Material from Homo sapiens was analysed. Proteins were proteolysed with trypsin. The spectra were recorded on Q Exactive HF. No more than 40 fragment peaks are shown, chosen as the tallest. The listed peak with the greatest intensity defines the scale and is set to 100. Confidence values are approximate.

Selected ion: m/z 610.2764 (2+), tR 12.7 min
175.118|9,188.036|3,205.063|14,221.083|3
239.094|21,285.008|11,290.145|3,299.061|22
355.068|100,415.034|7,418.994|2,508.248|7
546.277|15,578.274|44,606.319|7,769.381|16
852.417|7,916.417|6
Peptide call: GM[+15.9949]VM[+15.9949]YTSKDR
Assignment confidence: near certain, 99%
Chemical formula: C49H82N14O18S2 | Calculated mass: 1218.5373 Da | Precursor mass error: +0.8 ppm | Matched intensity: 38% | Bonds covered: 6 of 9 | Precursor neutral mass: 1218.538 Da | Order taken from the database: G1-M2, T6-K8
Matched peaks: prec-CH4SO²⁺ (578.27), y6 (769.38), b2 (205.06), y1 (175.12), y7-CH4SO (852.42), y5 (606.32), y8²⁺ (508.25), y7 (916.42), y2 (290.15)